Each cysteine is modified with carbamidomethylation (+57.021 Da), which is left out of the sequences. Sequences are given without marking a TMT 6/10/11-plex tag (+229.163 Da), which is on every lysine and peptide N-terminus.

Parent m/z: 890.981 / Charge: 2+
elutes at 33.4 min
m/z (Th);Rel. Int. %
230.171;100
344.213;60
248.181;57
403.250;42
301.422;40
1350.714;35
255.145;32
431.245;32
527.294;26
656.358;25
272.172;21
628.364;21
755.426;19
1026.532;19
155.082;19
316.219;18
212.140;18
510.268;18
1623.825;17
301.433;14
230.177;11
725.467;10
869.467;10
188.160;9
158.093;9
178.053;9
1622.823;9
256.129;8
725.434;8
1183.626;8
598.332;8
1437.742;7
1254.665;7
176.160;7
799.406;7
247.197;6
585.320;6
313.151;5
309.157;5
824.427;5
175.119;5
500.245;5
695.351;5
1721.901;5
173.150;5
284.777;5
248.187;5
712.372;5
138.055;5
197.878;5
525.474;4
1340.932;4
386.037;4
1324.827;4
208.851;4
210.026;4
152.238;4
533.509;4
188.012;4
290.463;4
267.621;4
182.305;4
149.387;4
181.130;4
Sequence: NSPGAVGGLSNAPGTPR, 0.99
Elemental formula: C72[13C]4H126N23[15N]O25
Intensity explained: 64%
Cleavages seen: 12 of 16
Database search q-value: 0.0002
Source protein: Single stranded DNA binding protein 4 (Ssbp4, Q3U4B1)
Protein's organism: Mus musculus
Residues whose order the peaks leave open: P3-G4, P13-T15
Peaks accounted for:
155.082	internal PG
158.093	y1-NH3
175.119	y1
230.171	tag ion
255.145	y2-NH3
256.129	internal PGT
272.172	y2
313.151	internal SPGA
316.219	a1
344.213	b1
403.250	a2
431.245	b2
510.268	y5-NH3
527.294	y5
585.320	b4
598.332	y6
628.364	a5
656.358	b5
695.351	y7-NH3
712.372	y7
755.426	b6
799.406	y8
869.467	b8
1026.532	y11
1183.626	b11
1254.665	b12
1350.714	y15
1437.742	y16

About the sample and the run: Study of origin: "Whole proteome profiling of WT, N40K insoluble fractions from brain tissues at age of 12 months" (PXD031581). Organism(s): Mus musculus. Hippocampus extracted with RIPA; insoluble pellet in 8 M urea/2% SDS, in-gel digestion, TMT labeling, basic pH RP-HPLC into 80 fractions, 2.5 h C18 nanoLC gradient, Q Exactive HF data-dependent MS/MS. Sample conditions: run type: fraction series; material: hippocampus; time: 12 months of age; extract: RIPA-insoluble fraction (8 M urea, 2% SDS); tmt mix: wild type and N40K transgenic; fraction: 35. Digestion enzyme: trypsin. Instrument and fragmentation method: Q Exactive HF, HCD.